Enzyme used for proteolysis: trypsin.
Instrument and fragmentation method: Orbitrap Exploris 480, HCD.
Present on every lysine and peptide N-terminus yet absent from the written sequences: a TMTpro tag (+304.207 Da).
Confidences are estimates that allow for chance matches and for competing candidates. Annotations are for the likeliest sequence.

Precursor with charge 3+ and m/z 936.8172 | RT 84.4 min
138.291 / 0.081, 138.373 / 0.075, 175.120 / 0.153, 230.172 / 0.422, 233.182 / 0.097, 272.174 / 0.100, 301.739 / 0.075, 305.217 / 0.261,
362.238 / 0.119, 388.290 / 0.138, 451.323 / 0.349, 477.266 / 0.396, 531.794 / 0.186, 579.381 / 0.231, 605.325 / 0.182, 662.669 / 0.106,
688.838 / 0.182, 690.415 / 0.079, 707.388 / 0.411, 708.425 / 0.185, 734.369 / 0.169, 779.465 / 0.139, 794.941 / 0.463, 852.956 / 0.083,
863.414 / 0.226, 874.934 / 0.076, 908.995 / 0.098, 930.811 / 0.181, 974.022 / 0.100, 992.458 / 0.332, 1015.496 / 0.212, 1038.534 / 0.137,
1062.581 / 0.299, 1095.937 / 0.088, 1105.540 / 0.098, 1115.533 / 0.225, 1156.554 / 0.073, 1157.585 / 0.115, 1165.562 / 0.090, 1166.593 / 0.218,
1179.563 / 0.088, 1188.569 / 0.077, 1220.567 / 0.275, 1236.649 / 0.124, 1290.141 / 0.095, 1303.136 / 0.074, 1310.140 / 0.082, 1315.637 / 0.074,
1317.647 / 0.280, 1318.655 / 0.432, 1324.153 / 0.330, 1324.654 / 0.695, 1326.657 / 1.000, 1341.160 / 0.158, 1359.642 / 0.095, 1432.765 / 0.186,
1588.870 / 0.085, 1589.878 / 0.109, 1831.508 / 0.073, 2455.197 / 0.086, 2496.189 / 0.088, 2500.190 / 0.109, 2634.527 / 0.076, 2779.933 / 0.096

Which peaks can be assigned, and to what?
intact tag (305.217); b1 (362.238); y1 (451.323); b2 (477.266); y7++ (531.794); y2 (579.381); b3 (605.325); b9++ (688.838); y3-H2O (690.415); y3 (708.425); b4 (734.369); y4 (779.465); y12++ (794.941); b5 (863.414); y14++ (908.995); precursor-H2O+++ (930.811); b6 (992.458); b16++ (1015.496); y7 (1062.581); b7 (1105.540); b18++ (1115.533); y18-H2O++ (1157.585); y18++ (1166.593); b19++ (1179.563); b8 (1220.567); y9 (1236.649); b9-NH3 (1359.642); y11 (1432.765); y12 (1588.870); y12 13C (1589.878)

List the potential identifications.
GDQEEELDRPVSSPGEAEQK 99%

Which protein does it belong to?
Zinc finger ZZ-type and EF-hand domain-containing protein 1 (Zzef1, Q5SSH7), residues 2395 to 2414.

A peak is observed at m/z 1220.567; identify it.
m/z: 1220.567 | Ion: b8 | Description: the first 8 residues (GDQEEELD), charge 1+

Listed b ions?
b1, b2, b3, b4, b5, b6, b7, b8, b9, b16, b18 and b19.